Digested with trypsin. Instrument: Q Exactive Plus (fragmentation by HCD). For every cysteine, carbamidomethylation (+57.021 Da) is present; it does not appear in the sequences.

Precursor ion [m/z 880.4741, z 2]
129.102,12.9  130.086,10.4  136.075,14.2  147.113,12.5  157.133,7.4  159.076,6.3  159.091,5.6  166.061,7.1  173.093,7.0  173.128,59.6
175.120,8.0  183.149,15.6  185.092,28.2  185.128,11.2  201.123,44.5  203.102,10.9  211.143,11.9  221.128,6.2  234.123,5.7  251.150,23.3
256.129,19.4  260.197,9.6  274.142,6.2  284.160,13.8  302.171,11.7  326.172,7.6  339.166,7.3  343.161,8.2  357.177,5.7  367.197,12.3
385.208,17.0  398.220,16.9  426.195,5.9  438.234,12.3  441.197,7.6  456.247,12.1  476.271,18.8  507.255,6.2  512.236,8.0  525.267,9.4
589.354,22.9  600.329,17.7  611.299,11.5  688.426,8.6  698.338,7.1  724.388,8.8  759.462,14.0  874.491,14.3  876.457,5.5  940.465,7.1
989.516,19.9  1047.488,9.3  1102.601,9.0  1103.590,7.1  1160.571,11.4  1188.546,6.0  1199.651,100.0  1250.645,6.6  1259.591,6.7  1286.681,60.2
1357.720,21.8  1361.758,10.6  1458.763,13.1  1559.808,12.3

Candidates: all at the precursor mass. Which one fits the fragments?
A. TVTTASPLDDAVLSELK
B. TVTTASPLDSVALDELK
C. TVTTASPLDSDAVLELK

Answer: A, TVTTASPLDDAVLSELK.

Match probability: 99%
Marked peaks: {"y1-H2O": 129.102, "y1-NH3": 130.086, "y1": 147.113, "AS internal": 159.076, "TA internal": 173.093, "a2": 173.128, "PL-CO internal": 183.149, "SP internal": 185.092, "b2": 201.123, "TT internal": 203.102, "PL internal": 211.143, "ASP internal": 256.129, "y2": 260.197, "TTA internal": 274.142, "b3-H2O": 284.160, "b3": 302.171, "PLD internal": 326.172, "TASP internal": 357.177, "b4-H2O": 385.208, "PLDD internal": 441.197, "b5-H2O": 456.247, "y4": 476.271, "PLDDA internal": 512.236, "y5": 589.354, "y11^2": 600.329, "PLDDAV internal": 611.299, "y6": 688.426, "y7": 759.462, "y8": 874.491, "y9": 989.516, "y10": 1102.601, "y11": 1199.651, "y12": 1286.681, "y13": 1357.720, "y14": 1458.763, "y15": 1559.808}